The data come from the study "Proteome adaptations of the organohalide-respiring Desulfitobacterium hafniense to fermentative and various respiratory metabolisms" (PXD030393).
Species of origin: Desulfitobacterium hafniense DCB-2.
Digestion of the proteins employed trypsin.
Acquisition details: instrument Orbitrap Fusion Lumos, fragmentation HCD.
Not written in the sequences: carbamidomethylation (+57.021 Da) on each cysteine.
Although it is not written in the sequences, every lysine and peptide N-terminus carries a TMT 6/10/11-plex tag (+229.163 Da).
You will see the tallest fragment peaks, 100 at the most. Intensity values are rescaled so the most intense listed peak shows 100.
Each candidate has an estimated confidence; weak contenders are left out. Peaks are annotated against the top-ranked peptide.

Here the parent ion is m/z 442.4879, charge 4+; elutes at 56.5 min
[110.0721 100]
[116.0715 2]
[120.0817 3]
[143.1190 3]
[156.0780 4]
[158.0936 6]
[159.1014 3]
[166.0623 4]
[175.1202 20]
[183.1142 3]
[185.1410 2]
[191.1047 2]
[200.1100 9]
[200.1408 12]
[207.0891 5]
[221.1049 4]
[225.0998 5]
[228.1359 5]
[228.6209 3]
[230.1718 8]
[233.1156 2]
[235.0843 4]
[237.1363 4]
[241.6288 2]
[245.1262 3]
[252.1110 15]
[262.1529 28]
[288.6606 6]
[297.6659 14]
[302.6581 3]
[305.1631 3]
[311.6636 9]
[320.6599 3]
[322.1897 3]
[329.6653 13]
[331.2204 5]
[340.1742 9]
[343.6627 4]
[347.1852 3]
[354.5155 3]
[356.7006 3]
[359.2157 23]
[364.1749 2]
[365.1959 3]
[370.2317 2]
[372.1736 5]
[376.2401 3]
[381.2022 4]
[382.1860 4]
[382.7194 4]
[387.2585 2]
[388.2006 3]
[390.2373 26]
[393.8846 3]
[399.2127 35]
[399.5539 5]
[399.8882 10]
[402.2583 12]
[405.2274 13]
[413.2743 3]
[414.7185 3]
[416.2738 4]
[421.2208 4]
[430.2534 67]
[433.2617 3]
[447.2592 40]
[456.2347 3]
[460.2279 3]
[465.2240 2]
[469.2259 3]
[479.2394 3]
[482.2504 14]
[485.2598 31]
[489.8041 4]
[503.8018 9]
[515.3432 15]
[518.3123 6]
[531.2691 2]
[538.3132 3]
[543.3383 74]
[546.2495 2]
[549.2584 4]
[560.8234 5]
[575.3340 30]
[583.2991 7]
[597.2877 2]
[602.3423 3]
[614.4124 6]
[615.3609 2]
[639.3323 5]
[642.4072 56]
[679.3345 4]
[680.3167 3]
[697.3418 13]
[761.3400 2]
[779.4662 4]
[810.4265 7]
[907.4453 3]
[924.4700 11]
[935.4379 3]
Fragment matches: 175.1202 -> y1 +R | 262.1529 -> y2 +S | 399.2127 -> y3 +H | 200.1100 -> y3++ | 546.2495 -> y4 +M(+15.99) | 761.3400 -> y6 +NT | 359.2157 -> b1 +E | 430.2534 -> b2 +A | 543.3383 -> b3 +L | 642.4072 -> b4 +V | 779.4662 -> b5 +H | 390.2373 -> b5++ | 447.2592 -> b6++ +N | 503.8018 -> b7++ +L | 560.8234 -> b8++ +N | 158.0936 -> y1-NH3 | 245.1262 -> y2-NH3 | 381.2022 -> y3-H2O | 382.1860 -> y3-NH3 | 191.1047 -> y3-H2O++ | 482.2504 -> y4-CH4SO | 583.2991 -> y5-CH4SO | 697.3418 -> y6-CH4SO | 810.4265 -> y7-CH4SO | 924.4700 -> y8-CH4SO | 602.3423 -> b9-H2O++ | 331.2204 -> a1 | 402.2583 -> a2 | 515.3432 -> a3 | 614.4124 -> a4 | 200.1408 -> int NL-CO | 207.0891 -> int HS-H2O | 225.0998 -> int HS | 228.1359 -> int NL | 237.1363 -> int VH | 252.1110 -> int HN | 365.1959 -> int HNL | 479.2394 -> int HNLN | 110.0721 -> immonium H | 230.1718 -> intact tag
Putative IDs: {"EALVHNLNTM(+15.99)HSR": "99%"}
Mass error: +7.3 ppm
Intensity explained: 69%
Cleavages seen: 12 of 12
Organism: Desulfitobacterium hafniense
Observed mass: 1765.922 Da